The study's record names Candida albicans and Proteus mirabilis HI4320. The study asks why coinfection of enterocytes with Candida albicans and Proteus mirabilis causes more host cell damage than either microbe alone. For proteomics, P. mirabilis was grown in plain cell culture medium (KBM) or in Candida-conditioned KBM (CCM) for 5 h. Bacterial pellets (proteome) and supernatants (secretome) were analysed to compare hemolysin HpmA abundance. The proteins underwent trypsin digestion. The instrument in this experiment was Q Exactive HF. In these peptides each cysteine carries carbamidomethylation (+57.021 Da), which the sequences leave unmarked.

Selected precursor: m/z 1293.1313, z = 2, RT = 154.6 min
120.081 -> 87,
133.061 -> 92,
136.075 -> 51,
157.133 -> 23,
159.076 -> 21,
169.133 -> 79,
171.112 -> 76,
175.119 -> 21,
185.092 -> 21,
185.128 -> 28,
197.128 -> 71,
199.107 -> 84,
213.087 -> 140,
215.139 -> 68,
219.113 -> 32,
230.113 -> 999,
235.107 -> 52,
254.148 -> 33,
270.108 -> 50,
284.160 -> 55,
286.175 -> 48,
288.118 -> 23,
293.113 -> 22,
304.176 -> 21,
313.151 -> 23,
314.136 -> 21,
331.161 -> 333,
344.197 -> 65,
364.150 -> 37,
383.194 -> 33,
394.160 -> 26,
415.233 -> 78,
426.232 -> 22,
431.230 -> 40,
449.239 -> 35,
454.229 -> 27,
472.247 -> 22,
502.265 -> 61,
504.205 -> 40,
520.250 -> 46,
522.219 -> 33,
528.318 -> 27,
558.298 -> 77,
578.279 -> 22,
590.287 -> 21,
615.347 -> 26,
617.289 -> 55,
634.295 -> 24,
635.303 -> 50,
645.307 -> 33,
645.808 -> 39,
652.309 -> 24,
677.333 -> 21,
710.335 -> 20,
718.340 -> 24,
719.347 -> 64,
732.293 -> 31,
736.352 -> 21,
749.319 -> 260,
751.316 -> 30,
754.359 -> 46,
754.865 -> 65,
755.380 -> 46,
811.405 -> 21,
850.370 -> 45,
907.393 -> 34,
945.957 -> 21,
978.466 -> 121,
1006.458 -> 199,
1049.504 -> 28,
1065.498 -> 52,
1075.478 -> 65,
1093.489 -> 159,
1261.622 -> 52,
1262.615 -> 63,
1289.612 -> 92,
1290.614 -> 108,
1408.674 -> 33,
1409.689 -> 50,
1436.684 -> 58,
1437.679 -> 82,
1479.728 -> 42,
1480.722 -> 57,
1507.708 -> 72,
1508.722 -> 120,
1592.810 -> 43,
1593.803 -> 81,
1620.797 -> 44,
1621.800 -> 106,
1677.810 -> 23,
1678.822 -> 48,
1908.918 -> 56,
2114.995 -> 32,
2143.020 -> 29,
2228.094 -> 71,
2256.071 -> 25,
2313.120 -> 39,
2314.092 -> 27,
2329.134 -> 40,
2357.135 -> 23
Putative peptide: RFSENDTGVSPVFALGTEYAITPN (prob. 99%)
PTMs: none
Elemental formula: C115H173N29O39
Monoisotopic mass: 2584.2445 Da
Error: +1.4 ppm
Explained intensity: 78%
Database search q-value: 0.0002
Source protein: Outer membrane protein A (ompA, B4EVD6)
Taxon: Proteus mirabilis
Specificity: one end was not made by the enzyme
Residues whose order the peaks leave open: R1-F2, S3-E4, P11-V12, T17-I21
Ions assigned: imm F at 120.081, y1 at 133.061, imm Y at 136.075, int(AL-CO) at 157.133, int(TG) at 159.076, int(PV-CO) at 169.133, int(LG) at 171.112, int(SP) at 185.092, int(AL) at 185.128, int(PV) at 197.128, int(TP) at 199.107, y2-NH3 at 213.087, int(IT) at 215.139, int(FA) at 219.113, y2 at 230.113, int(FS) at 235.107, int(GTE-H2O) at 270.108, int(VSP) at 284.160, int(AIT) at 286.175, int(GTE) at 288.118, int(EY) at 293.113, b2 at 304.176, y3-H2O at 313.151, y3-NH3 at 314.136, y3 at 331.161, int(PVF) at 344.197, int(FSE) at 364.150, int(TEY) at 394.160, int(PVFA) at 415.233, y4-H2O at 426.232, int(SPVF) at 431.230, int(YAIT) at 449.239, b4 at 520.250, int(PVFAL) at 528.318, b5 at 634.295, b12++ at 645.307, b12++ isotope at 645.808, b13-NH3++ at 710.335, b6-NH3 at 732.293, b6 at 749.319, b14++ at 754.359, b14++ isotope at 754.865, b7 at 850.370, b8 at 907.393, b18-NH3++ at 945.957, a9 at 978.466, b9 at 1006.458, a10 at 1065.498, b10-H2O at 1075.478, b10 at 1093.489, a12 at 1261.622, a12 isotope at 1262.615, b12 at 1289.612, b12 isotope at 1290.614, b13 at 1436.684, b13 isotope at 1437.679, a14 at 1479.728, a14 isotope at 1480.722, b14 at 1507.708, b14 isotope at 1508.722, a15 at 1592.810, a15 isotope at 1593.803, b15 at 1620.797, b16 at 1677.810